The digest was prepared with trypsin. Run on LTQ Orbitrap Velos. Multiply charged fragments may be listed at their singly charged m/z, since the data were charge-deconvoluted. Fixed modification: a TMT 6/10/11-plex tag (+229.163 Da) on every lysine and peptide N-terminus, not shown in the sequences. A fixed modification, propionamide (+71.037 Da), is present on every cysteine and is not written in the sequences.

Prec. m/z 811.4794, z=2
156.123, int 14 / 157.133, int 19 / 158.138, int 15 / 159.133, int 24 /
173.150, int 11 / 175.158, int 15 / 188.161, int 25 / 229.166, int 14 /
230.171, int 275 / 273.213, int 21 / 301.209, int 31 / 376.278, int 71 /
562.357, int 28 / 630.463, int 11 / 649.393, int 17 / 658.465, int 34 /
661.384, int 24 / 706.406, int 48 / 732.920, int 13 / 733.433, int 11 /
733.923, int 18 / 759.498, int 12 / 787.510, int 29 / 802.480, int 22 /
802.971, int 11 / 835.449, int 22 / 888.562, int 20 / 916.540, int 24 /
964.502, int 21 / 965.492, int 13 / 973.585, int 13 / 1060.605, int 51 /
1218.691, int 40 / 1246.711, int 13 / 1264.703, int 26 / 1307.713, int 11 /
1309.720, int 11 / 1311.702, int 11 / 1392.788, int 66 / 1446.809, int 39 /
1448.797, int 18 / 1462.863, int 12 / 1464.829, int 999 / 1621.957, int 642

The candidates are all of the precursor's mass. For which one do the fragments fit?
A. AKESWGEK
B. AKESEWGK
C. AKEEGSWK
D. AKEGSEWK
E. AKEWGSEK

The answer is C.

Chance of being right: 0.99
Identified fragments: whole tag = 230.171, a1 = 273.213, b1 = 301.209, y1 = 376.278, y2 = 562.357, a2 = 630.463, y3 = 649.393, b2 = 658.465, y7++ = 661.384, y4 = 706.406, a3 = 759.498, b3 = 787.510, precursor-H2O++ = 802.480, precursor-NH3++ = 802.971, y5 = 835.449, a4 = 888.562, b4 = 916.540, y6 = 964.502, b5 = 973.585, b6 = 1060.605, precursor = 1621.957